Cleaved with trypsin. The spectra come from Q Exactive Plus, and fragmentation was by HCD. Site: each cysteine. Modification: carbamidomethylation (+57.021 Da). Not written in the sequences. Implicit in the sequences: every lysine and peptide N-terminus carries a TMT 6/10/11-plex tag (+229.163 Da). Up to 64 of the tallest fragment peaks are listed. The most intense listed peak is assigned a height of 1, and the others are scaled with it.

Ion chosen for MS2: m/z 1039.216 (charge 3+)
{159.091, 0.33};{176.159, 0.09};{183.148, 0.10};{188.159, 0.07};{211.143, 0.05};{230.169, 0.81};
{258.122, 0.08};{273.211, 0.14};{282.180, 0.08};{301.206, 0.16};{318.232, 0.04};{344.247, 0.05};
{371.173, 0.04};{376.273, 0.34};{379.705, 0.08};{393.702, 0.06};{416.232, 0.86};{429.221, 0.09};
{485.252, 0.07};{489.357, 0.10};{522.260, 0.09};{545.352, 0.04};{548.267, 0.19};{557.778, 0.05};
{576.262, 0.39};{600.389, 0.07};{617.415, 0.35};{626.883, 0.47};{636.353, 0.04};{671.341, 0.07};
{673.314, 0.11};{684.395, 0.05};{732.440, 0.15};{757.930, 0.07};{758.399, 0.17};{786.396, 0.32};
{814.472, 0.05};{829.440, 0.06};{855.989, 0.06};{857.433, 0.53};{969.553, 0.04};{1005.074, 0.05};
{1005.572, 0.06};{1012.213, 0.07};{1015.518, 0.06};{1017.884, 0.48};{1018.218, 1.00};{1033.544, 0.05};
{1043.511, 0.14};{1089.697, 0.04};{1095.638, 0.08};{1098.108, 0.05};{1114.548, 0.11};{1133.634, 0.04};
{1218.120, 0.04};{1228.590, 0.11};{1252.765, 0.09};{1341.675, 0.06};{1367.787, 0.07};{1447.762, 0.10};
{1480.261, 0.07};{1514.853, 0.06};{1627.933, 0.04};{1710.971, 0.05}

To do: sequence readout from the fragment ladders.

The precursor has m/z 1039.216 and charge 3+, which gives a neutral mass of 3114.626 Da.

Reading from the C-terminal end, the y series starts at water plus a proton (19.018):
y1 376.273: +357.255 = K(+229.16)
y2 489.357: +113.084 = L/I
y3 617.415: +128.058 = Q
y4 732.440: +115.025 = D
y5 1089.697: +357.257 = K(+229.16)
y6 1252.765: +163.068 = Y
y7 1367.787: +115.022 = D
y8 1514.853: +147.066 = F
y9 1627.933: +113.080 = L/I
How far from the last y ion to MH+? 1487.70 = residues left unassigned

b-ion series, N-terminus onward, starting at 1.007 (a proton):
b1 301.206: +300.199 = A with the terminal +229.16
b2 416.232: +115.026 = D
b3 576.262: +160.030 = C(+57.02)
b4 673.314: +97.052 = P
b5 786.396: +113.082 = L/I
b6 857.433: +71.037 = A
b7 1043.511: +186.078 = W
b8 1114.548: +71.037 = A
b9 1228.590: +114.042 = N
b10 1341.675: +113.085 = L/I

b 1341.675 plus y 1627.933 differs from the neutral mass plus two protons by 147.03 = M(+15.99)

Assigned peptide ADCPIAWANLM(+15.99)LFDYKDQLK, theoretical mass 3114.649 Da. These steps cannot tell L from I.

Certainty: 99%
Fragment matches: 1018.218: precursor-64(3+) isotope, 416.232: b2, 230.169: intact tag, 857.433: b6, 1017.884: precursor-64(3+), 626.883: y6(2+), 576.262: b3, 617.415: y3, 376.273: y1, 159.091: Imm-W, 786.396: b5, 548.267: a3, 758.399: a5, 301.206: b1, 732.440: y4, 273.211: a1, 1043.511: b7, 1228.590: b9, 1114.548: b8, 673.314: b4, 489.357: y2, 183.148: int PI-28, 1252.765: y6, 258.122: int AW, 282.180: int PIA, 485.252: int WANL, 600.389: y3-17, 1367.787: y7, 757.930: y8(2+), 1015.518: a7, 1514.853: y8, 829.440: a6, 1341.675: b10, 684.395: y7(2+), 211.143: int PI, 1710.971: y10-64, 814.472: y9(2+), 1033.544: precursor-17(3+), 545.352: y5(2+), 1627.933: y9, 1089.697: y5, 371.173: int CPI, 636.353: int DYK